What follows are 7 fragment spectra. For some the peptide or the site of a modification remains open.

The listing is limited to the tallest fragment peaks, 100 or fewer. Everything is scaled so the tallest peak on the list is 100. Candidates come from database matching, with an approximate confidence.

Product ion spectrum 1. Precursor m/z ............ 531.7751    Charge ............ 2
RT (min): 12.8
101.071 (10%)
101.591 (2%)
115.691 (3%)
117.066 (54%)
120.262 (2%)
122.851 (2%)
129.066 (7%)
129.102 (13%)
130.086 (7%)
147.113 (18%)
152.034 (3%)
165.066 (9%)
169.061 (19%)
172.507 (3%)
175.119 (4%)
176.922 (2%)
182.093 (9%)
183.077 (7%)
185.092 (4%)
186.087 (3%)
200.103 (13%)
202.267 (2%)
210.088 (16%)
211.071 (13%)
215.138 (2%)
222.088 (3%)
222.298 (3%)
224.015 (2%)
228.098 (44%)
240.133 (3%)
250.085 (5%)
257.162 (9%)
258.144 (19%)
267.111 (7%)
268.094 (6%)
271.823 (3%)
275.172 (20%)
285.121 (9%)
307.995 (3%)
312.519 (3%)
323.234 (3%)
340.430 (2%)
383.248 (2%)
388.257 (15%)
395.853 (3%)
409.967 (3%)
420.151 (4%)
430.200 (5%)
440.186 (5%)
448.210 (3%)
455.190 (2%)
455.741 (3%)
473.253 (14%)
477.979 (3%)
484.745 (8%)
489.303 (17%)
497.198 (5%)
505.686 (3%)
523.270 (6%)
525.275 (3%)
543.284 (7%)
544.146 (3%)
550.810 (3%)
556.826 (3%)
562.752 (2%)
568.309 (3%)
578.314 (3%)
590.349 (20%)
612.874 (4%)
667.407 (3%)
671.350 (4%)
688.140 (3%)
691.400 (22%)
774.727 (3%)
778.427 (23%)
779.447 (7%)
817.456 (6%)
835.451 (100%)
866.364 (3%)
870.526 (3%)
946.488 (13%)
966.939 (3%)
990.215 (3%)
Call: (+42.01)-GQGSTTTLQK
Conf.: confident, 99%
Calculated monoisotopic mass: 1061.5353 Da; Cleavages seen: 8 of 9; Precursor neutral mass: 1061.536 Da
Matched peaks: [(101.071, "imm. Q"), (129.102, "y1-18"), (130.086, "y1-17"), (147.113, "y1"), (186.087, "QG internal"), (200.103, "a2"), (210.088, "b2-18"), (211.071, "b2-17"), (215.138, "TL internal"), (228.098, "b2"), (257.162, "y2-18"), (258.144, "y2-17"), (267.111, "b3-18"), (268.094, "b3-17"), (275.172, "y2"), (285.121, "b3"), (388.257, "y3"), (455.190, "b5-18"), (473.253, "y9-18^2+"), (489.303, "y4"), (590.349, "y5"), (691.400, "y6"), (778.427, "y7"), (835.451, "y8"), (946.488, "y9-17")]

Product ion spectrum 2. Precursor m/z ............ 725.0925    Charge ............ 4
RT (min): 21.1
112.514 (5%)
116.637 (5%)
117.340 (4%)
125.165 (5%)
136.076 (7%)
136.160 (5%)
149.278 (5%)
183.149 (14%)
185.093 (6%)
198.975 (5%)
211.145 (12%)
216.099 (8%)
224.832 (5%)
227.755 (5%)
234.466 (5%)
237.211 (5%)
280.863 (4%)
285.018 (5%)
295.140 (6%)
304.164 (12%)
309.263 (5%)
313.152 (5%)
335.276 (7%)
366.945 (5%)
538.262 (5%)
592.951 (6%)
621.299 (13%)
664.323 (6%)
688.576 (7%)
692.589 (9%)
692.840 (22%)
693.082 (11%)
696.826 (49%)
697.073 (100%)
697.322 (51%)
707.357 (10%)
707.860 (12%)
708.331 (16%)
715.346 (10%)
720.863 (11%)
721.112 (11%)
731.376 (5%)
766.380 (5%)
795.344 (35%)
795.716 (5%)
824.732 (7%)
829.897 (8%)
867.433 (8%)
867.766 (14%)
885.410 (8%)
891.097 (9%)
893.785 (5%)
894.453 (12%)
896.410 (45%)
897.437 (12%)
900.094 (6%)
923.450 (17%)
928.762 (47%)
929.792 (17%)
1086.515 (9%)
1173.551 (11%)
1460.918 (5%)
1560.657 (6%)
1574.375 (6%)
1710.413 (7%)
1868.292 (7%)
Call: IPSQAQEYGHKENKISYQ(+0.98)SSSTEER
Conf.: possible, 50%
Also possible: IPSQAQEYGHKEN(+0.98)KISYQSSSTEER - unlikely, 10%; IPSQAQ(+0.98)EYGHKENKISYQSSSTEER - unlikely, 10%; IPSQ(+0.98)AQEYGHKENKISYQSSSTEER - unlikely, 10%
Precursor neutral mass: 2896.341 Da
Matched peaks for the first candidate: [(136.076, "imm. Y"), (183.149, "a2"), (211.145, "b2"), (295.140, "PSQ-18 internal"), (304.164, "y2"), (313.152, "PSQ internal"), (696.826, "y24^4+"), (697.073, "y24^4+ iso1"), (697.322, "y24^4+ iso2"), (708.331, "y12^2+"), (715.346, "y18^3+"), (795.344, "y7"), (885.410, "y15-17^2+"), (896.410, "y23^3+"), (897.437, "b16-17^2+"), (928.762, "y24^3+"), (1086.515, "b19-18^2+"), (1173.551, "b21-18^2+")]

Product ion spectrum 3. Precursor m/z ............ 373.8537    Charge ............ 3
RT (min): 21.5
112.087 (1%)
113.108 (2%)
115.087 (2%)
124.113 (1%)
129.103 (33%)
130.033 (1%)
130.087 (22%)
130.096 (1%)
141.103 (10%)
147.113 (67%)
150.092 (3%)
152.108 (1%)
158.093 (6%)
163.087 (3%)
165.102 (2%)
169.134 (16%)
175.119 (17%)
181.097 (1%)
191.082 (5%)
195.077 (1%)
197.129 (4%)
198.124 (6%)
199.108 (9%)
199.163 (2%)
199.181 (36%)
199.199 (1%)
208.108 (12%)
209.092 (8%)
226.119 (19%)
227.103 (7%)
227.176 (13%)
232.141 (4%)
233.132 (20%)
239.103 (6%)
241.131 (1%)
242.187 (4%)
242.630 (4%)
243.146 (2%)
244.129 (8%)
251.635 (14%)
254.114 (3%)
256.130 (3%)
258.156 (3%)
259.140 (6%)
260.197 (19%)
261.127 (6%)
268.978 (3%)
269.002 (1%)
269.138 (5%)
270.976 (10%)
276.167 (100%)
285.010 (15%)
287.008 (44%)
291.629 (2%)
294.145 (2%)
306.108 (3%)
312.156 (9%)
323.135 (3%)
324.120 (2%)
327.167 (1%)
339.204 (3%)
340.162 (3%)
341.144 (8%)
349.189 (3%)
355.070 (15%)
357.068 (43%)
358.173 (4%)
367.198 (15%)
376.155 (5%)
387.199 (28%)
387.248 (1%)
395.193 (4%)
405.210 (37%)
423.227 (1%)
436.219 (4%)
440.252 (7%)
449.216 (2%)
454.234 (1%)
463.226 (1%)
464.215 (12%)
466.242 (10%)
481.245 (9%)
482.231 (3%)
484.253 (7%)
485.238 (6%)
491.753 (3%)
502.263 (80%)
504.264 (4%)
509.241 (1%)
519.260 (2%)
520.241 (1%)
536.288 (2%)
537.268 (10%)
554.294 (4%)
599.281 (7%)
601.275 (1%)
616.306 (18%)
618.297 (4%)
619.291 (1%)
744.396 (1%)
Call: M(+15.99)LDKNPETR
Conf.: confident, 99%
Calculated monoisotopic mass: 1118.5390 Da; Cleavages seen: 7 of 8; Precursor neutral mass: 1118.539 Da
Matched peaks: [(112.087, "imm. R-17"), (158.093, "y1-17"), (175.119, "y1"), (197.129, "b2-64"), (233.132, "a2"), (242.630, "y4-18^2+"), (251.635, "y4^2+"), (258.156, "y2-18"), (259.140, "y2-17"), (261.127, "b2"), (276.167, "y2"), (312.156, "b3-64"), (323.135, "NPE-18 internal"), (341.144, "NPE internal"), (358.173, "b6^2+"), (376.155, "b3"), (387.199, "y3-18"), (405.210, "y3"), (440.252, "b4-64"), (464.215, "b8-18^2+"), (484.253, "y4-18"), (485.238, "y4-17"), (502.263, "y4"), (554.294, "b5-64"), (599.281, "y5-17"), (616.306, "y5"), (618.297, "b5"), (744.396, "y6")]

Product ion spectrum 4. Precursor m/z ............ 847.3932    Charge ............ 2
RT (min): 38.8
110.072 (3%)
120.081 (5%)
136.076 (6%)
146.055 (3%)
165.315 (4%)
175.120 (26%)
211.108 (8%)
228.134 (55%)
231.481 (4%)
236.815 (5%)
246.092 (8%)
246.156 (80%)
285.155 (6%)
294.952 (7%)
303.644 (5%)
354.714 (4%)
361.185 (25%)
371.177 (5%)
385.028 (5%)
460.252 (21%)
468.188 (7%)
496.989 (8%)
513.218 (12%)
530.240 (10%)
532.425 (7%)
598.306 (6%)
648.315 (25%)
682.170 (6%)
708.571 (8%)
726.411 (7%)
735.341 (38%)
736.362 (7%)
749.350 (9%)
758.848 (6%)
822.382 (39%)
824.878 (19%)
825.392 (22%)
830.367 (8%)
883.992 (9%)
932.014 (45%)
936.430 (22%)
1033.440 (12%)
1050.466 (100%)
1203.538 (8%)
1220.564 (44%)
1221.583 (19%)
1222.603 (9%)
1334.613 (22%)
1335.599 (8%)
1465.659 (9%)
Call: INMNGINNSSGMVDAR picked at isotope +1
Conf.: probable, 90%
Calculated monoisotopic mass: 1691.7719 Da; Cleavages seen: 13 of 15; Precursor neutral mass: 1692.772 Da (M+1 peak)
Matched peaks: [(175.120, "y1"), (211.108, "b2-17"), (228.134, "b2"), (246.092, "NM internal"), (246.156, "y2"), (285.155, "NGI internal"), (361.185, "y3"), (460.252, "y4"), (513.218, "b5-17"), (530.240, "b5"), (648.315, "y6"), (735.341, "y7"), (822.382, "y8"), (936.430, "y9"), (1033.440, "y10-17"), (1050.466, "y10"), (1203.538, "y12-17"), (1220.564, "y12"), (1334.613, "y13"), (1465.659, "y14")]

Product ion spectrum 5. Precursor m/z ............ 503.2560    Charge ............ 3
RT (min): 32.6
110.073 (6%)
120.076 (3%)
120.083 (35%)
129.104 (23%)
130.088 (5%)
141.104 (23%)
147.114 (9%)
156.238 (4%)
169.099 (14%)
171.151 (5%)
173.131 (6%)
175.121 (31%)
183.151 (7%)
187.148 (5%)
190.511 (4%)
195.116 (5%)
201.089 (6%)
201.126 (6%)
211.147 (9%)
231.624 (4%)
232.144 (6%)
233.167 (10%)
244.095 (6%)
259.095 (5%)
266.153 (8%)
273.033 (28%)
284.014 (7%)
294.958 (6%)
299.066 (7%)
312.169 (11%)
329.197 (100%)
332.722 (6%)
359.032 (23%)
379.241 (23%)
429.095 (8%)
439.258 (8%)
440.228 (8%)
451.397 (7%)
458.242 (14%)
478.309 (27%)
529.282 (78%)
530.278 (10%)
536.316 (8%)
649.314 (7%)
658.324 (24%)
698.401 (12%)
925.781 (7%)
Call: APPLVENEEAEPGR
Conf.: confident, 99%
Calculated monoisotopic mass: 1506.7314 Da; Cleavages seen: 10 of 13; Precursor neutral mass: 1506.746 Da
Matched peaks: [(141.104, "a2"), (169.099, "b2"), (175.121, "y1"), (183.151, "PL-28 internal"), (195.116, "PP internal"), (201.089, "EA internal"), (211.147, "PL internal"), (232.144, "y2"), (244.095, "EN internal"), (259.095, "EE internal"), (266.153, "b3"), (312.169, "y3-17"), (329.197, "y3"), (379.241, "b4"), (439.258, "PLVE internal"), (440.228, "y4-18"), (458.242, "y4"), (478.309, "b5"), (529.282, "y5"), (536.316, "PPLVE internal"), (658.324, "y6")]

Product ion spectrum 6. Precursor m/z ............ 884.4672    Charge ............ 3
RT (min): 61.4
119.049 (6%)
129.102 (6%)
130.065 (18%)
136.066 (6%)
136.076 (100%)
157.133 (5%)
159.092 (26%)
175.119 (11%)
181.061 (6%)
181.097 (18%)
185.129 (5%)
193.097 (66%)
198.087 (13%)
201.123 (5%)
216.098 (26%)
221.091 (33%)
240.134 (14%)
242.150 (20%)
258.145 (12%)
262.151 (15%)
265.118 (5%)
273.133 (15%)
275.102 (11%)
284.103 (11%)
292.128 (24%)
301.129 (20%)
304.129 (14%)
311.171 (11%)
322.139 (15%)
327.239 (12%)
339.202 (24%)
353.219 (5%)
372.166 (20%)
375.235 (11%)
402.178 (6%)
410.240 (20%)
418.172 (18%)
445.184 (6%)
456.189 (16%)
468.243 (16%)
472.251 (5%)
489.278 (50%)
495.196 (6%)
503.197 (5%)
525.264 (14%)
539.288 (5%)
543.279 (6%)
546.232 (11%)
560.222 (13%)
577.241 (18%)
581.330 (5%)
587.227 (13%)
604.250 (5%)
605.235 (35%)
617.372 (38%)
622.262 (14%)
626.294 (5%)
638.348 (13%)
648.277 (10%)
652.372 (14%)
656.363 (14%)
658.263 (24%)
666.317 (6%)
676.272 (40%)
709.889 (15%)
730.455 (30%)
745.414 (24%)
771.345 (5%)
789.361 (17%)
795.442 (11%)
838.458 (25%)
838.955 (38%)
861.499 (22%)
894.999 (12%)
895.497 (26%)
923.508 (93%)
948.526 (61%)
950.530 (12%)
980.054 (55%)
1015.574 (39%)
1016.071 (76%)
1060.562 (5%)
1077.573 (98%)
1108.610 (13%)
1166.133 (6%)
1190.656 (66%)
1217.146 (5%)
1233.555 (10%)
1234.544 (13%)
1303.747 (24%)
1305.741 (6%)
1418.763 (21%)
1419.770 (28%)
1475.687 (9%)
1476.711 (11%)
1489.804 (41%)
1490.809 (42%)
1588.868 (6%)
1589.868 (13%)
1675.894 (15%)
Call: GYTNWAIGLSVADLIESMLKNLSR
Conf.: confident, 99%
Calculated monoisotopic mass: 2650.3789 Da; Cleavages seen: 22 of 23; Precursor neutral mass: 2650.380 Da
Matched peaks: [(136.076, "imm. Y"), (157.133, "AI-28 internal"), (159.092, "imm. W"), (175.119, "y1"), (185.129, "AI internal"), (193.097, "a2"), (198.087, "TN-18 internal"), (201.123, "LS internal"), (216.098, "TN internal"), (221.091, "b2"), (240.134, "GLS-18 internal"), (242.150, "AIG internal"), (258.145, "GLS internal"), (262.151, "y2"), (265.118, "YT internal"), (273.133, "NW-28 internal"), (301.129, "NW internal"), (304.129, "b3-18"), (322.139, "b3"), (372.166, "NWA internal"), (375.235, "y3"), (402.178, "TNW internal"), (418.172, "b4-18"), (472.251, "y4-17"), (489.278, "y4"), (539.288, "y9^2+"), (604.250, "b5-18"), (605.235, "b5-17"), (617.372, "y5"), (622.262, "b5"), (652.372, "y11^2+"), (676.272, "b6-17"), (709.889, "y12^2+"), (730.455, "y6"), (745.414, "y13^2+"), (789.361, "b7-17"), (838.458, "y15^2+"), (838.955, "y15^2+ iso1"), (861.499, "y7"), (894.999, "y16^2+"), (895.497, "y16^2+ iso1"), (923.508, "y17^2+"), (948.526, "y8"), (980.054, "y18^2+"), (1015.574, "y19^2+"), (1016.071, "y19^2+ iso1"), (1077.573, "y9"), (1108.610, "y20^2+"), (1190.656, "y10"), (1303.747, "y11"), (1418.763, "y12"), (1419.770, "y12 iso1"), (1489.804, "y13"), (1490.809, "y13 iso1"), (1588.868, "y14"), (1675.894, "y15")]

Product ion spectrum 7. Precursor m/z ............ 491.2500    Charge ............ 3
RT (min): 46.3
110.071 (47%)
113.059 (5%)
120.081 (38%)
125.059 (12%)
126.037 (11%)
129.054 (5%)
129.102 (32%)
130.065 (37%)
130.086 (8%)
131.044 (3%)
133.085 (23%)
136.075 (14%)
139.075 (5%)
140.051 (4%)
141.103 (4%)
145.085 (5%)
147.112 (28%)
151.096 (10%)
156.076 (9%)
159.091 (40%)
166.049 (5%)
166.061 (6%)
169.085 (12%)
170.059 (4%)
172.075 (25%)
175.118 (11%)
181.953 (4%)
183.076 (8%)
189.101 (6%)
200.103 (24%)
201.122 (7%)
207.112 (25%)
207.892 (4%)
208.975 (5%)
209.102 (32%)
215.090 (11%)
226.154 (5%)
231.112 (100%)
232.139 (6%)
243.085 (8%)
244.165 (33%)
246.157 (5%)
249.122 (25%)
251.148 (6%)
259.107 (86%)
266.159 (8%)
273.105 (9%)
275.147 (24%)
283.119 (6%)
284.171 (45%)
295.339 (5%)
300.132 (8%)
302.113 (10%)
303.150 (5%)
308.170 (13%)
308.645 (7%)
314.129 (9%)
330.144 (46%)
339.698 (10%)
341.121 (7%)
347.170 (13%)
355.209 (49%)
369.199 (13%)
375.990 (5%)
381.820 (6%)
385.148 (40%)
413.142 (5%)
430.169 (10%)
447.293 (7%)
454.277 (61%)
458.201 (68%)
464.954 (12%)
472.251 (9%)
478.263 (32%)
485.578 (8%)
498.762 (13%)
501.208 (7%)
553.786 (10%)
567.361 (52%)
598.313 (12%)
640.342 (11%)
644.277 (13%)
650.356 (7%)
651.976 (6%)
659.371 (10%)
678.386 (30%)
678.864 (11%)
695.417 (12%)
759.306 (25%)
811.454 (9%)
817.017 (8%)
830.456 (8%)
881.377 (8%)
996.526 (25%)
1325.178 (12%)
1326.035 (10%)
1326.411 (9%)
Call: (+42.01)-SFAQWDQLVAHK
Conf.: confident, 99%
Calculated monoisotopic mass: 1470.7256 Da; Cleavages seen: 8 of 11; Precursor neutral mass: 1470.728 Da
Matched peaks: [(110.071, "imm. H"), (120.081, "imm. F"), (129.102, "y1-18"), (130.086, "y1-17"), (147.112, "y1"), (159.091, "imm. W"), (200.103, "AQ internal"), (209.102, "AH internal"), (249.122, "a2"), (259.107, "b2-18"), (266.159, "y2-18"), (284.171, "y2"), (302.113, "WD internal"), (308.170, "VAH internal"), (330.144, "b3-18"), (339.698, "y6-17^2+"), (347.170, "FAQ internal"), (355.209, "y3"), (430.169, "QWD internal"), (454.277, "y4"), (458.201, "b4-18"), (485.578, "p-17^3+"), (498.762, "y8^2+"), (501.208, "AQWD internal"), (553.786, "y9-18^2+"), (567.361, "y5"), (598.313, "y10^2+"), (644.277, "b5-18"), (678.386, "y6-17"), (695.417, "y6"), (759.306, "b6-18"), (996.526, "y8")]

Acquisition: Origin (species): Homo sapiens. Digested with trypsin. Fragmentation technique: HCD.